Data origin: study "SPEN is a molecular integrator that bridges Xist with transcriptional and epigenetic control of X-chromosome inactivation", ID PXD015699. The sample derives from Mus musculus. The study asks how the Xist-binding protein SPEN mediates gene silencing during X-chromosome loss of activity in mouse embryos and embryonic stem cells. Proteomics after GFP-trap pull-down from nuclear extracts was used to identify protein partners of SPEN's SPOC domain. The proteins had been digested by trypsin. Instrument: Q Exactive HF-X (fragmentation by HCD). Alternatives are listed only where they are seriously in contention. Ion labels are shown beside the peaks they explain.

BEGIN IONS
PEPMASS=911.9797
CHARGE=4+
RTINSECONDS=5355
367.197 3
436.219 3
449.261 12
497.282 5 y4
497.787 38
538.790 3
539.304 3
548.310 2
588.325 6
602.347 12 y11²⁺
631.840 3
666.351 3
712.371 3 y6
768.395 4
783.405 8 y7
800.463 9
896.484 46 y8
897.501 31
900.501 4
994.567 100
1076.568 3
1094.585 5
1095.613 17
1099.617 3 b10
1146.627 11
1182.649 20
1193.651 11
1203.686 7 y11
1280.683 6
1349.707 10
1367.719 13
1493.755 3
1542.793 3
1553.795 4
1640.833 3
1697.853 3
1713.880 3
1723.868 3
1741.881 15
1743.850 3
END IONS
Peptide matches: {"AQPTFVKVEVPGTFVGPPSMPSGMPPLLASQPQPR": "possible, 60%", "another sequence or form": "possible, 40%"}
Probably co-isolated: DSPVRDLLPTVSSWSTPPPSSLAGLR, charge 3, m/z 912.48; its peaks: y8 at 800.463, y10 at 994.567, b10 at 1094.585, y11 at 1095.613, y12 at 1182.649, b11 at 1193.651, b12 at 1280.683, b13 at 1367.719, y15 at 1542.793, b14 at 1553.795, b15 at 1640.833, b16 at 1741.881